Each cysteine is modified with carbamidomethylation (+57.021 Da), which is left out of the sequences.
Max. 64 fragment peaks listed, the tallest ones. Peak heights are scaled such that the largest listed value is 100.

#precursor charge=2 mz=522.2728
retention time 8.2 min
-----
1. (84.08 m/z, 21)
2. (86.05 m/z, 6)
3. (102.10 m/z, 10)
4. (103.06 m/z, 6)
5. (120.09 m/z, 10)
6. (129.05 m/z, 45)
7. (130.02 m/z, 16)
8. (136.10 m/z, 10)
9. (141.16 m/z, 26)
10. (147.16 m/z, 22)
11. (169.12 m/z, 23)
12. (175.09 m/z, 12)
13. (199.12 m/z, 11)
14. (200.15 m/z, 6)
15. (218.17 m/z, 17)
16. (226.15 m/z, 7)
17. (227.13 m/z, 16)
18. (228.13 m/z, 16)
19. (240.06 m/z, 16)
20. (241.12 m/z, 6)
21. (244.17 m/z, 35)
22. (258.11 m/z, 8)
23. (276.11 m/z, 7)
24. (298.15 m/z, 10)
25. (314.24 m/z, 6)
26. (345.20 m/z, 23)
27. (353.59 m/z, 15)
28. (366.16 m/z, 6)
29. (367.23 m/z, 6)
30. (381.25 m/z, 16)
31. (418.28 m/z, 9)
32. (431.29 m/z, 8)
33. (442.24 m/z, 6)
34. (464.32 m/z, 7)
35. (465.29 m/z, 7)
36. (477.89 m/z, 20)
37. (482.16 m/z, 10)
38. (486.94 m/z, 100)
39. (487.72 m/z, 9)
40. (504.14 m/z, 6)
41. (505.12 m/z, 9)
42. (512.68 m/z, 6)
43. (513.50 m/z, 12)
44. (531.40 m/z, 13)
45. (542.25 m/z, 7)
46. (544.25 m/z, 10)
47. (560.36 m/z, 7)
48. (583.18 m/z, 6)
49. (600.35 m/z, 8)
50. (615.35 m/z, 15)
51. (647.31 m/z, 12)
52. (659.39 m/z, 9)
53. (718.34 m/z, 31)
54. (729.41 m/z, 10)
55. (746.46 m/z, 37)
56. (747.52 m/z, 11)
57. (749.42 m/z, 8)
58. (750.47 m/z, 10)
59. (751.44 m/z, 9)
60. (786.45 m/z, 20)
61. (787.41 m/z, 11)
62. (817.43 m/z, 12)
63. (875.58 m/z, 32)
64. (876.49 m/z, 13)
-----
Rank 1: APESQSVTPK
How sure: confident
Could also be: none close
Mods: none
Chemical formula: C44H74N12O17
Calculated mass: 1042.5295 Da
Precursor error: +1.5 ppm
Share of listed intensity explained: 48%
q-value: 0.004
Protein match: Solute carrier family 41 member 3 (SLC41A3, Q96GZ6)
Position in protein: 42-51
Precursor neutral mass: 1042.531 Da
Residues whose order the peaks leave open: none
Assigned peaks: y1 = 147.16 | y2 = 244.17 | y3 = 345.20 | y5 = 531.40 | y6 = 659.39 | y7 = 746.46 | y8 = 875.58 | y9²⁺ = 486.94 | b2 = 169.12 | b3 = 298.15 | b6 = 600.35 | y1-H2O = 129.05 | y2-H2O = 226.15 | y7-NH3 = 729.41 | b4-H2O = 367.23 | b6-NH3 = 583.18 | a2 = 141.16 | p-H2O²⁺ = 513.50 | y7+i = 747.52 | y8+i = 876.49

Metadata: The sample originates from Homo sapiens. Digestion enzyme: trypsin. Fragmentation by HCD; spectra measured on Orbitrap Eclipse. MS2 resolution: low (0.5 m/z tolerance).